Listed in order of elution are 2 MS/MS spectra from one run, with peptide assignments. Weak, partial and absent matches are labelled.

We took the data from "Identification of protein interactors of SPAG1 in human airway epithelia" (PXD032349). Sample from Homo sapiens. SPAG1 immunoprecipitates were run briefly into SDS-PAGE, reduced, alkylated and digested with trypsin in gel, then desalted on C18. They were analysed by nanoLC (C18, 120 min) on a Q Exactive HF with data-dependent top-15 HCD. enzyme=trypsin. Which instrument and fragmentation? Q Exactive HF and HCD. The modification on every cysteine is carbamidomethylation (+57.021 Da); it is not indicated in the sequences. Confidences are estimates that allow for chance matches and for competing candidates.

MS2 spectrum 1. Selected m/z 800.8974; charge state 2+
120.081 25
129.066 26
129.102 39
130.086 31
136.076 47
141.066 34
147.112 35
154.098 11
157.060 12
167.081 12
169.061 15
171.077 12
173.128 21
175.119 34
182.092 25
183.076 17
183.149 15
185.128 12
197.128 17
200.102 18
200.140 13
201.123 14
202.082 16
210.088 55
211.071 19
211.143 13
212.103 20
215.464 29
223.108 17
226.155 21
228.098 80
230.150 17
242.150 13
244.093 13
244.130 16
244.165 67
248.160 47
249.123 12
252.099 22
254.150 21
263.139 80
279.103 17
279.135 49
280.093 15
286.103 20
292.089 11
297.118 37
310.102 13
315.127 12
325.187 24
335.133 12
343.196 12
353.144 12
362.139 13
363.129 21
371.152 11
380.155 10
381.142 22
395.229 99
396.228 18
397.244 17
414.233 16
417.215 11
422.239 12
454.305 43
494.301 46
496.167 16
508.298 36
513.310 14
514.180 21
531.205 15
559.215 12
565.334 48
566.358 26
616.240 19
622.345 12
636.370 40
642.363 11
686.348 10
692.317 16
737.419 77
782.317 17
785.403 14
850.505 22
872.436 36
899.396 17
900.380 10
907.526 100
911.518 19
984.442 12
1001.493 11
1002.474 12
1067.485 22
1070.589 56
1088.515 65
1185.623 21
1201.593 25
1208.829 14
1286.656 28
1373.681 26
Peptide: [Acetyl]-ANSTDYGLTAAVFTK
Probability correct: 75%
Other candidates: something else (prob. 25%)
Peak annotations:
120.081 imm(F)
129.102 y1-H2O
130.086 y1-NH3
136.076 imm(Y)
147.112 y1
200.102 a2
202.082 int(NS)
210.088 b2-H2O
211.071 b2-NH3
228.098 b2
230.150 y2-H2O
242.150 int(AAV)
244.130 int(TAA)
248.160 y2
249.123 int(FT)
297.118 b3-H2O
315.127 b3
343.196 int(GLTA)
395.229 y3
494.301 y4
514.180 b5-NH3
531.205 b5
565.334 y5
636.370 y6
737.419 y7
850.505 y8
907.526 y9
1070.589 y10
1185.623 y11
1286.656 y12
1373.681 y13

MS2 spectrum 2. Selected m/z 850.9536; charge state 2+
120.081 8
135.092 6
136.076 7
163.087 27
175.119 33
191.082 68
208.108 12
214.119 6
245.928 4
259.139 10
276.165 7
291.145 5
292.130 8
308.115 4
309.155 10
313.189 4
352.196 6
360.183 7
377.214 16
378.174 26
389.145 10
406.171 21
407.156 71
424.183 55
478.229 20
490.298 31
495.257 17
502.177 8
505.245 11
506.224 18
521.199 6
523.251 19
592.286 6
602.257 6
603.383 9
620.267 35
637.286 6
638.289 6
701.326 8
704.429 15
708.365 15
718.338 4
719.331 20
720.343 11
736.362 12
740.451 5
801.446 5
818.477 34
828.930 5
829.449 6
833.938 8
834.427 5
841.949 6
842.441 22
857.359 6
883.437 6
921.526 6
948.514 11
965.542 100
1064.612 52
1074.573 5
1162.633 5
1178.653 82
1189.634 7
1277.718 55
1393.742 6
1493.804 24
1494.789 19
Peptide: unknown